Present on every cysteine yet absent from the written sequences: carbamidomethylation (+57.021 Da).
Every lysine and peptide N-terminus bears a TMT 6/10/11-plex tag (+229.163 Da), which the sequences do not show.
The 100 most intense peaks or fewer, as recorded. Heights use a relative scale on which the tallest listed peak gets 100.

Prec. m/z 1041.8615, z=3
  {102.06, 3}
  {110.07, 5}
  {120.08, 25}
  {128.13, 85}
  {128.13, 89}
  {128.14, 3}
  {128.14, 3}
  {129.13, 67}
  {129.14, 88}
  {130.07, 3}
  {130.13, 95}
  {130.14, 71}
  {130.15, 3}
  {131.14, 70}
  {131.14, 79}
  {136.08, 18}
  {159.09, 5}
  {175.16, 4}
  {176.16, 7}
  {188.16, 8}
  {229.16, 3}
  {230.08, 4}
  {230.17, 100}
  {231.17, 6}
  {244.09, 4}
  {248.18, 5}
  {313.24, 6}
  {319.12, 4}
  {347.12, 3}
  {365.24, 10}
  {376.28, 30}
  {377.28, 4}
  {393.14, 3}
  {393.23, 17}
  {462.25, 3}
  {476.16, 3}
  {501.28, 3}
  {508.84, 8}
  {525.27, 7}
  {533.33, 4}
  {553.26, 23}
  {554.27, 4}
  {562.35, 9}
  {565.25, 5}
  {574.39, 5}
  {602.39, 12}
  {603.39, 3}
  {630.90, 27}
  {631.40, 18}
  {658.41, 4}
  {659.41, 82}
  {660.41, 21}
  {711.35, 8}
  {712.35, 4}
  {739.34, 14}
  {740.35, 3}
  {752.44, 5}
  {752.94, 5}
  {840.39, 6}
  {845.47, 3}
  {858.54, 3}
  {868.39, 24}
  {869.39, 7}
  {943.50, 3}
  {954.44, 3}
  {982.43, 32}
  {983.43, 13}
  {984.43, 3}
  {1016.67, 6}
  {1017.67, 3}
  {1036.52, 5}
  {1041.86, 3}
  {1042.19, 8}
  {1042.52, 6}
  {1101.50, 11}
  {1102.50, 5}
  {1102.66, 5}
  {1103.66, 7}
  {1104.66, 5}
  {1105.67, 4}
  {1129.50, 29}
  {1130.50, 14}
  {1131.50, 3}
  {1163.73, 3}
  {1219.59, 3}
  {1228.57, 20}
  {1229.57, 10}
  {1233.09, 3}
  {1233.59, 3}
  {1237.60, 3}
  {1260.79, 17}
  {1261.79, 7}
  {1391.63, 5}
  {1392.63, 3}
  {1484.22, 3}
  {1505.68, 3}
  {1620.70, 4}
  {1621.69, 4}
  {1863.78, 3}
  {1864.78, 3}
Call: YCWENFVYNDNEPFKPWK
Confidence: 99%
Formula: C140[13C]12H210N29[15N]3O37S; Error: +1.8 ppm; Cleavages seen: 16 of 17; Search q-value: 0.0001; Protein match: DNA dC->dU-editing enzyme APOBEC-3C (APOBEC3C, Q9NRW3); Protein positions: 155-172; Species: Homo sapiens; Precursor neutral mass: 3122.563 Da
Matched peaks: 102.06: Imm-E | 120.08: Imm-F | 128.13: reporter ion | 128.13: reporter ion | 128.14: reporter ion | 128.14: reporter ion | 129.13: reporter ion | 129.14: reporter ion | 130.13: reporter ion | 130.14: reporter ion | 130.15: reporter ion | 131.14: reporter ion | 131.14: reporter ion | 136.08: Imm-Y | 159.09: Imm-W | 230.08: int(ND) | 230.17: intact tag | 231.17: intact tag 13C | 244.09: int(EN) | 319.12: int(CW-CO) | 347.12: int(CW) | 365.24: a1 | 376.28: y1 | 377.28: y1 13C | 393.14: int(YND) | 393.23: b1 | 476.16: int(CWE) | 508.84: y4++ | 525.27: a2 | 553.26: b2 | 554.27: b2 13C | 562.35: y2 | 602.39: int(PFK) | 603.39: int(PFK) 13C | 630.90: y6++ | 631.40: y6++ 13C | 659.41: y3 | 660.41: y3 13C | 711.35: a3 | 712.35: a3 13C | 739.34: b3 | 740.35: b3 13C | 752.44: y8++ | 752.94: y8++ 13C | 840.39: a4 | 868.39: b4 | 869.39: b4 13C | 954.44: a5 | 982.43: b5 | 983.43: b5 13C | 984.43: b5 13C2 | 1016.67: y4 | 1017.67: y4 13C | 1041.86: p+++ | 1042.19: p+++ 13C | 1042.52: p+++ 13C2 | 1101.50: a6 | 1102.50: a6 13C | 1129.50: b6 | 1130.50: b6 13C | 1131.50: b6 13C2 | 1163.73: y5 | 1228.57: b7 | 1229.57: b7 13C | 1233.09: b15++ | 1233.59: b15++ 13C | 1260.79: y6 | 1261.79: y6 13C | 1391.63: b8 | 1392.63: b8 13C | 1505.68: b9 | 1620.70: b10 | 1863.78: b12 | 1864.78: b12 13C

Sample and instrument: The sample is from Homo sapiens. Experimental condition: strain: A549; material: cells; time: 3 days after transfection; medium: DMEM with 10% fetal calf serum; mixed conditions: siControl and siKMT9alpha knock-down, 4 replicates each. Protein cleavage by trypsin. The instrument in this experiment was Q Exactive; ions were fragmented by HCD.